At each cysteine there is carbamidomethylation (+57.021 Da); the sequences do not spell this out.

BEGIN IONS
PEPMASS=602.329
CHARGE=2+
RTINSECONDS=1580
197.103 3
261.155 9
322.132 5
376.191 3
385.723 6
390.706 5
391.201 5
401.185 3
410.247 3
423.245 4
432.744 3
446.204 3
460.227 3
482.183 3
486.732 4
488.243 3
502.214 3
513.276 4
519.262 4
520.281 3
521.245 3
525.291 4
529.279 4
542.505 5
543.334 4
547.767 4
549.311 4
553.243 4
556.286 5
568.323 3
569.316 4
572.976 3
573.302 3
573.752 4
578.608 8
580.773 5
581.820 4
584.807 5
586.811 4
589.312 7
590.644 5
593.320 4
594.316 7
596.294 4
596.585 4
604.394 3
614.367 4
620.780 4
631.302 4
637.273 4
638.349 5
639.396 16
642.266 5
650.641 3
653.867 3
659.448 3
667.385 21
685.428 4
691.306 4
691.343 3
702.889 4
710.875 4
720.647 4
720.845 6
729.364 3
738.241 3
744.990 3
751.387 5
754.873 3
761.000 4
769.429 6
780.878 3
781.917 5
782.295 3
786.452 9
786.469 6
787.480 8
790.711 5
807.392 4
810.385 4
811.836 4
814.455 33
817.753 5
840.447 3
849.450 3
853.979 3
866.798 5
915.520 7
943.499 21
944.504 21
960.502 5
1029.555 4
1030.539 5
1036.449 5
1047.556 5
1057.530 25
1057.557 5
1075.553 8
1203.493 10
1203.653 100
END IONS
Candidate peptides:
1. RPTVNVFENK (firm)
Mods: none
Formula: C53H86N16O16
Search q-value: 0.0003
Observed mass: 1202.643 Da
Ions assigned:
y2: 261.155
y4-18: 519.262
b9^2: 529.279
b5: 568.323
precursor-18^2: 593.320
a6: 639.396
b6: 667.385
b7: 814.455
y7: 849.450
b8: 943.499
b8 13C: 944.504
y9-18: 1029.555
y9-17: 1030.539
y9: 1047.556
b9: 1057.530
precursor: 1203.653

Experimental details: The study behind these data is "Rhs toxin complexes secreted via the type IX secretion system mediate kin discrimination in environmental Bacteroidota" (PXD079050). The sample was sourced from Chryseobacterium nematophagum. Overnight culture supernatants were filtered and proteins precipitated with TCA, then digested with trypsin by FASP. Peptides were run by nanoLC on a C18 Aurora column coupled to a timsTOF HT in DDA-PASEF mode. Experimental condition: material: culture supernatant (secreted proteins); genotype: wild type; time: overnight culture; extract: TCA precipitation. Digestion of the proteins employed trypsin. These spectra were measured on timsTOF HT.